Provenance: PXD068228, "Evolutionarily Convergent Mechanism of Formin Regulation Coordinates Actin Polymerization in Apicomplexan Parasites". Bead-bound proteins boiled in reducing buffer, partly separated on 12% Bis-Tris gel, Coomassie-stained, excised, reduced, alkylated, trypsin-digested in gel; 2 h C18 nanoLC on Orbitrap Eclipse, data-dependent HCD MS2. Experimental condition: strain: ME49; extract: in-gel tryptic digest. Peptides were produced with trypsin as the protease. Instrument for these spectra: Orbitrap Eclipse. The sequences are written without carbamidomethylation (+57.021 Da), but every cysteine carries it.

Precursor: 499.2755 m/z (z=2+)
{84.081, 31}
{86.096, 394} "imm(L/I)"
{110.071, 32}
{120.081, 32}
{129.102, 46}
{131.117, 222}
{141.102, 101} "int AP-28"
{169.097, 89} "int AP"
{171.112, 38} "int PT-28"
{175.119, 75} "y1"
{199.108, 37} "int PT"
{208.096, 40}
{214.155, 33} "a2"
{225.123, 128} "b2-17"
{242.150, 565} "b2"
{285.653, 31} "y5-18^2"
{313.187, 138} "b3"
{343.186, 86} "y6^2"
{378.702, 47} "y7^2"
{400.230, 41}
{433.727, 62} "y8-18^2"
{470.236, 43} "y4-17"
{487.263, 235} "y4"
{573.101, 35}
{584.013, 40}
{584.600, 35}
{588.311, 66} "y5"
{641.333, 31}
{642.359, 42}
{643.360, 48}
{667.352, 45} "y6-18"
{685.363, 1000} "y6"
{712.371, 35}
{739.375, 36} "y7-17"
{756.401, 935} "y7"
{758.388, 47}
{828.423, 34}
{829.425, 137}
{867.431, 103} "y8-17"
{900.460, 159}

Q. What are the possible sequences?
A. LQAPTPSQR - confident, 99%

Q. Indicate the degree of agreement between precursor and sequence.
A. Expected m/z 499.2749; deviation +1.2 ppm.

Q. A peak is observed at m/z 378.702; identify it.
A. The peak at m/z 378.702 is y7^2: the last 7 residues (APTPSQR), charge 2+.

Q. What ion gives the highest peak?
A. Ion: y6. m/z: 685.363. Corresponds to the last 6 residues (PTPSQR), charge 1+.